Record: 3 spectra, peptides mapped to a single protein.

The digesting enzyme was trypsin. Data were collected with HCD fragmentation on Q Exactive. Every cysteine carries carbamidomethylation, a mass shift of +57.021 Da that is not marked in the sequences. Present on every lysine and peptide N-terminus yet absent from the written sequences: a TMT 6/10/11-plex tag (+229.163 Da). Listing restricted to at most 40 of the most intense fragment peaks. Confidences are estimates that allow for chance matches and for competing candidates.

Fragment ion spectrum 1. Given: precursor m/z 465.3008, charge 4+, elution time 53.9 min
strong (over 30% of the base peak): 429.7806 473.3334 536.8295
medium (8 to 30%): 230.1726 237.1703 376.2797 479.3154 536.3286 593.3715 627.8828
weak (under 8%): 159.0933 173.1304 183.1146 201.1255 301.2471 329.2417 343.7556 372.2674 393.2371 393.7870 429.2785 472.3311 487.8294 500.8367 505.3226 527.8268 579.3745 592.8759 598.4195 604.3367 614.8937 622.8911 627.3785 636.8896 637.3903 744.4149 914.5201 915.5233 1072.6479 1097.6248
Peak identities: b6++ 536.8295, y2 473.3334, b4++ 429.7806, y1 376.2797, b8-H2O++ 627.8828, y2++ 237.1703, intact tag 230.1726, b7++ 593.3715, b5++ 479.3154, b8++ M+1 637.3903, b8++ 636.8896, int. IS 201.1255, b6 1072.6479, int. IS-CO 173.1304, b2++ 343.7556, b3++ 372.2674, a1 301.2471, b1 329.2417, int. IS-H2O 183.1146, b6-H2O++ 527.8268
Likeliest peptide: VKGDVDISLPK
Match confidence: confident
Also possible: none in contention

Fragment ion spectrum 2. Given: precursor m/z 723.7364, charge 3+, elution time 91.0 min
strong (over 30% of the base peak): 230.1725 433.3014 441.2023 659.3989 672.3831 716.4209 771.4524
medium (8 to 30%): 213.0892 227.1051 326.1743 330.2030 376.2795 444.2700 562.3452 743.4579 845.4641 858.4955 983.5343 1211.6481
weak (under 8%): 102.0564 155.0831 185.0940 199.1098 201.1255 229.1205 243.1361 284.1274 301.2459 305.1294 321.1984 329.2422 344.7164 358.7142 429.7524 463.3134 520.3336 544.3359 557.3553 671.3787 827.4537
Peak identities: b4 672.3831, b5 771.4524, y2 433.3014, y5 716.4209, int. PDLD 441.2023, intact tag 230.1725, y4 659.3989, int. PD 213.0892, b2 444.2700, y3 562.3452, b9 1211.6481, b7 983.5343, y4++ 330.2030, y6 845.4641, y1 376.2795, int. PDL 326.1743, a5 743.4579, int. PE 227.1051, int. DI-CO 201.1255, y3-H2O 544.3359, int. GP 155.0831, b1 329.2422, int. PE-CO 199.1098, b3 557.3553, y6-H2O 827.4537, int. PD-CO 185.0940, y5++ 358.7142, immonium E 102.0564, y4-H2O++ 321.1984, int. IE 243.1361, int. EGP 284.1274, a1 301.2459, int. DI 229.1205
Likeliest peptide: VDIDVPDLDIEGPEGK
Match confidence: confident
Also possible: none in contention

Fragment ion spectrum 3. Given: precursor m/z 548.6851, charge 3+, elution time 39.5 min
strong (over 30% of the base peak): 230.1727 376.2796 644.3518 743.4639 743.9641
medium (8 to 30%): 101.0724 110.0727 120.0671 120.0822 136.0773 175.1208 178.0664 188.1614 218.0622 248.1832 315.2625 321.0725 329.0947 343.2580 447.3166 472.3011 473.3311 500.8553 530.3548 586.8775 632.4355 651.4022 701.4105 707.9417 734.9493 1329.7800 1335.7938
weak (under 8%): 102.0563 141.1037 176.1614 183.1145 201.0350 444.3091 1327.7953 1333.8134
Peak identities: intact tag 230.1727, b4 644.3518, y1 376.2796, y3 530.3548, y5++ 500.8553, y2 473.3311, y8++ 651.4022, b1 343.2580, a1 315.2625, b2 472.3011, y7++ 586.8775, y4++ 444.3091, immonium E 102.0563
Likeliest peptide: LEGDLKGPK
Match confidence: confident
Also possible: none in contention

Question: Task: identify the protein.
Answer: AHNAK nucleoprotein (Ahnak, E9Q616, Mus musculus).